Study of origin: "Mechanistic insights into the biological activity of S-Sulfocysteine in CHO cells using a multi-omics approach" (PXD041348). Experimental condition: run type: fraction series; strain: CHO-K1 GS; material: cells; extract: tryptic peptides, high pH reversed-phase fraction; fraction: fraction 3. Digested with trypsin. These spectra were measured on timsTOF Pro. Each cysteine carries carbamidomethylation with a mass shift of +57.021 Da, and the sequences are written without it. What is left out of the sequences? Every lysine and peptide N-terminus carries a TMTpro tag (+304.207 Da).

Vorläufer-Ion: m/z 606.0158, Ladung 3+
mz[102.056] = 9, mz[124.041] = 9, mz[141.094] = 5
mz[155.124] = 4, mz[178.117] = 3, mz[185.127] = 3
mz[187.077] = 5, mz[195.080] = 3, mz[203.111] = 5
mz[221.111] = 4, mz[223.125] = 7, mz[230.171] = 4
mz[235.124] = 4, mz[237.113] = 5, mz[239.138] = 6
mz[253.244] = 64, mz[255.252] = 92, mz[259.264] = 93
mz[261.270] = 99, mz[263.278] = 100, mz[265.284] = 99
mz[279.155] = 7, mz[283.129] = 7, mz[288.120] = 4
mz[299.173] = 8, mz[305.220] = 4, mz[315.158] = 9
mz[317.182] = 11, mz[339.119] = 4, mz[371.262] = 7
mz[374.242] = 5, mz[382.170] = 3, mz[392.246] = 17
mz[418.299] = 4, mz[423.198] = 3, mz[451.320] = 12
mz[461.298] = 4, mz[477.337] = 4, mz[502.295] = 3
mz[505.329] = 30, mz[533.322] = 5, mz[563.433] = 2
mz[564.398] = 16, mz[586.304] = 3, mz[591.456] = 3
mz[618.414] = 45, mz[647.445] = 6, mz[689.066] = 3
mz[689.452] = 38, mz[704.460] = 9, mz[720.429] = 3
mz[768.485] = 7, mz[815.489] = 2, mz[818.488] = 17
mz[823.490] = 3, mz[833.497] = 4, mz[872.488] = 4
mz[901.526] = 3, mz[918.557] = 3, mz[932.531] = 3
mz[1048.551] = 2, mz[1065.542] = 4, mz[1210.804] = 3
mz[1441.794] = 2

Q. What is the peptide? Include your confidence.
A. {"SILAETEGM[Oxidation]LK": "almost certain, 99%"}

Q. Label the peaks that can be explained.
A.
102.06  immonium E
392.25  b1
451.32  y1
477.34  a2
505.33  b2
564.40  y2
618.41  b3
647.45  y3-CH4SO
689.45  b4
704.46  y4-CH4SO
818.49  b5
901.53  b6-H2O